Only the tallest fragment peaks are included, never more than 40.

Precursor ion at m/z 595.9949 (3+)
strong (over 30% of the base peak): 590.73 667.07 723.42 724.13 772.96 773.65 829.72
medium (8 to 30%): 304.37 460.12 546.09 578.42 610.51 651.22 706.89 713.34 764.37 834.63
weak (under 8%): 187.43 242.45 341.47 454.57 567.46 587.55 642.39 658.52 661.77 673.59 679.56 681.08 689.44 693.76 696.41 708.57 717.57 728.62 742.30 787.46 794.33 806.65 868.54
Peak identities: y2 = 304.37 | y7^2+ = 460.12 | y9^2+ = 546.09 | y10^2+ = 610.51 | y11^2+ = 667.07 | y12^2+ = 723.42 | y13^2+ = 772.96 | y14^2+ = 829.72 | b5 = 567.46 | b6 = 696.41 | b8 = 868.54 | b14^2+ = 806.65 | y6-H2O = 787.46 | y13-NH3^2+ or y13-H2O^2+ = 764.37
Proposed peptide: KLVILEGDLERSEER
How sure: 99%
PTMs: none
Calculated monoisotopic mass: 1784.9632 Da
Precursor error: -0.2 ppm
Explained intensity: 52%
Backbone bonds with an ion: 9 of 14
From protein: Tropomyosin beta chain isoform X1 (TPM2, A0ABM5FUY5)
Species: Pogona vitticeps
Measured neutral mass: 1784.963 Da
Order not shown by the fragments: G7-D8, L9-E13

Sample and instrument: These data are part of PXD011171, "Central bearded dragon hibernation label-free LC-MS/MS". Organism of origin: Pogona vitticeps. The study profiles transcriptome and proteome changes across the hibernation season in a reptile, the central bearded dragon. Brain, heart and skeletal muscle were taken from three male animals per time point; proteomics compared late hibernation with 2 months post-arousal using label-free quantification. Peptides were produced with trypsin as the protease. These spectra were measured on Orbitrap Fusion Lumos. Low-resolution MS/MS; allow 0.5 m/z on fragment masses.